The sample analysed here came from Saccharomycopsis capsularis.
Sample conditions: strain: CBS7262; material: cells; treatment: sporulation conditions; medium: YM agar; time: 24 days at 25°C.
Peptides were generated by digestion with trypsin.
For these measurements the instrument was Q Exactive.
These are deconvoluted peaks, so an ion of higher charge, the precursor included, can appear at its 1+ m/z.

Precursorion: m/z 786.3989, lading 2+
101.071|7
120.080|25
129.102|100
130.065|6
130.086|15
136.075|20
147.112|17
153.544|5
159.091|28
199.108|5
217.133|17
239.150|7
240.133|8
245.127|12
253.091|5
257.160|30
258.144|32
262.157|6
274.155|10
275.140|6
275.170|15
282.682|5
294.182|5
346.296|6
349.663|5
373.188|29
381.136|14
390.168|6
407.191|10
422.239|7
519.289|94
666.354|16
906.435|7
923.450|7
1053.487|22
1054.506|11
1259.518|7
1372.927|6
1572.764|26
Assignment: KYDLEAWFPFQK (confident)
Error: +0.8 ppm | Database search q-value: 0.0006 | Measured neutral mass: 1570.783 Da
Peak assignments:
147.112 y1
275.170 y2
422.239 y3
519.289 y4
666.354 y5
407.191 b3
906.435 b7
1053.487 b8
129.102 y1-H2O
130.086 y1-NH3
257.160 y2-H2O
258.144 y2-NH3
274.155 b2-H2O
275.140 b2-NH3
390.168 b3-NH3
217.133 int FP-CO
245.127 int FP
373.188 int PFQ
101.071 immonium Q
120.080 immonium F
136.075 immonium Y
159.091 immonium W